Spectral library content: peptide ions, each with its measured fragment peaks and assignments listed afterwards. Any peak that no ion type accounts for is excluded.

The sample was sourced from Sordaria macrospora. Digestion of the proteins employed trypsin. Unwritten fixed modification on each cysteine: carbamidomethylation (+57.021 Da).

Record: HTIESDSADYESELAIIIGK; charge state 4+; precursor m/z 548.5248
157.133 16 internal LA-CO
159.076 17 internal SA
185.055 7 internal SD-H2O
185.128 23 internal LA
189.087 6 internal ES-CO
199.071 23 internal ES-H2O
199.180 21 internal II-CO
203.066 9 internal SD
204.134 78 y(2)
217.081 12 internal ES
227.175 20 internal II
239.114 40 b(2)
251.102 63 internal DY-CO
265.118 11 internal YE-CO
274.101 7 internal DSA
279.097 22 internal DY
293.113 20 internal YE
298.212 29 internal LAI
314.169 5 internal ELA
317.218 81 y(3)
352.198 28 b(3)
401.204 8 internal SELA
411.296 7 internal LAII
430.301 89 y(4)
481.241 44 b(4)
543.386 69 y(5)
550.257 21 b(5)-H2O
568.273 13 b(5)
614.424 90 y(6)
665.285 15 b(6)-H2O
683.301 67 b(6)
727.507 39 y(7)
752.317 44 b(7)-H2O
770.331 17 b(7)
841.369 9 b(8)
938.384 33 b(9)-H2O
956.398 100 b(9)
Confidence: 99%

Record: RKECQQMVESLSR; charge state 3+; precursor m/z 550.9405
133.043 13 immonium C(cam)
173.129 2 internal SL-CO
175.119 8 y(1)
201.124 4 internal SL
229.119 3 internal VE
245.124 5 y(2)-NH3
262.151 7 y(2)
289.097 2 internal CQ
351.670 5 b(5)++
375.234 7 y(3)
396.236 6 b(3)-H2O
407.187 6 b(6)-NH3++
414.246 4 b(3)
415.704 5 b(6)++
417.196 3 internal ESLS
462.267 39 y(4)
472.709 6 b(7)-NH3++
481.221 5 b(7)++
573.299 11 y(5)-H2O
591.309 100 y(5)
674.338 3 a(5)
685.308 6 b(5)-NH3
690.379 87 y(6)
702.334 11 b(5)
802.402 5 a(6)
813.359 3 b(6)-NH3
821.418 60 y(7)
830.398 13 b(6)
932.451 11 y(8)-NH3
944.407 3 b(7)-NH3
949.477 13 y(8)
961.443 8 b(7)
Confidence: 99%

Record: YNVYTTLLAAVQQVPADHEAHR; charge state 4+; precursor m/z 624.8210
175.117 6 y(1)
185.128 2 internal LA
200.139 3 internal VQ-CO
228.134 5 internal VQ
242.149 2 internal AAV
257.124 6 internal QQ
261.087 2 b(2)-NH3
278.113 12 b(2)
284.123 1 internal PAD
312.178 3 y(2)
356.192 6 internal VQQ
377.180 4 b(3)
383.213 3 y(3)
495.226 1 y(4)-NH3
512.260 4 y(4)
635.300 3 y(11)-H2O++
644.317 1 y(11)++
649.315 18 y(5)
724.328 3 b(6)-H2O
742.336 1 b(6)
764.342 2 y(6)
764.883 2 y(14)++
835.373 3 y(7)
837.407 4 b(7)-H2O
855.417 7 b(7)
914.423 1 y(8)-H2O
915.398 2 y(8)-NH3
932.433 100 y(8)
968.504 2 b(8)
1031.495 9 y(9)
1142.536 5 y(10)-NH3
1158.596 6 y(21)-NH3++
1159.548 3 y(10)
1270.593 15 y(11)-NH3
1287.606 2 y(11)
1386.672 5 y(12)
1457.722 2 y(13)
Confidence: 99%

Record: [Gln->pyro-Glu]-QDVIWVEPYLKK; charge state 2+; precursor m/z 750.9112
129.102 11 y(1)-H2O
130.086 2 y(1)-NH3
136.076 6 immonium Y
147.113 6 y(1)
159.092 31 immonium W
233.128 2 internal PY-CO
242.186 7 internal LK
257.199 2 y(2)-H2O
258.161 11 internal WV-CO
261.124 6 internal PY
272.175 5 internal IW-CO
275.208 12 y(2)
286.155 7 internal WV
298.140 11 a(3)
300.170 9 internal IW
326.135 14 b(3)
374.208 13 internal PYL
388.290 6 y(3)
399.238 2 internal VIW
411.223 31 a(4)
415.197 5 internal WVE
439.218 45 b(4)
489.238 1 internal VEPY
502.302 13 internal PYLK
523.289 2 y(8)-NH3++
531.803 8 y(8)++
551.356 3 y(4)
588.344 2 y(9)++
597.303 2 a(5)
625.300 47 b(5)
648.408 73 y(5)
724.366 2 b(6)
759.441 29 y(6)-H2O
777.449 40 y(6)
876.520 82 y(7)
1044.592 2 y(8)-H2O
1062.597 100 y(8)
1175.674 4 y(9)
Confidence: 99%

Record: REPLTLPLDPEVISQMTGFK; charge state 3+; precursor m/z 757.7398
183.149 7 internal PL-CO
199.107 9 internal EP-CO
201.123 1 internal IS
211.144 3 internal PL
213.087 2 internal DP
216.098 1 internal SQ
227.102 24 internal EP
286.148 2 b(2)
294.181 2 y(2)
326.170 49 internal PLD
342.129 7 internal DPE
351.203 6 y(3)
439.258 5 internal LPLD
441.200 2 internal DPEV
452.249 9 y(4)
496.287 2 b(4)
552.267 6 internal PLDPE
579.325 9 b(5)-H2O
583.291 8 y(5)
597.335 14 b(5)
618.818 5 y(11)++
651.338 1 internal PLDPEV
682.425 17 a(6)
693.339 1 y(6)-H2O
694.322 1 y(6)-NH3
710.418 59 b(6)
711.345 5 y(6)
780.365 1 y(7)-H2O
798.380 47 y(7)
892.560 10 a(8)
911.464 44 y(8)
920.557 17 b(8)
1010.534 21 y(9)
1018.549 4 b(9)-NH3
1035.582 100 b(9)
1121.554 2 y(10)-H2O
1139.580 10 y(10)
1236.626 34 y(11)
1261.674 15 b(11)
1351.652 8 y(12)
1464.735 1 y(13)
Confidence: 99%

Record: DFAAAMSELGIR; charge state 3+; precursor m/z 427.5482
104.053 30 immonium M
115.086 15 internal AA-CO
120.081 17 immonium F
143.082 21 internal AA
143.118 8 internal LG-CO
158.092 8 y(1)-NH3
171.113 4 internal LG
175.119 29 y(1)
203.085 3 internal AM
214.119 16 internal AAA
219.079 2 internal MS
219.113 6 internal FA
229.658 3 y(4)++
235.107 83 a(2)
263.103 23 b(2)
271.176 3 y(2)-NH3
288.201 8 y(2)
290.150 6 internal FAA
328.197 8 y(3)-NH3
334.140 34 b(3)
345.224 100 y(3)
394.209 2 y(7)-H2O++
405.176 27 b(4)
441.282 5 y(4)-NH3
448.216 7 a(5)
458.308 82 y(4)
476.214 27 b(5)
569.341 9 y(5)-H2O
587.351 29 y(5)
607.252 3 b(6)
656.373 8 y(6)-H2O
674.383 67 y(6)
787.410 5 y(7)-H2O
805.421 19 y(7)
858.444 6 y(8)-H2O
876.465 11 y(8)
Confidence: 99%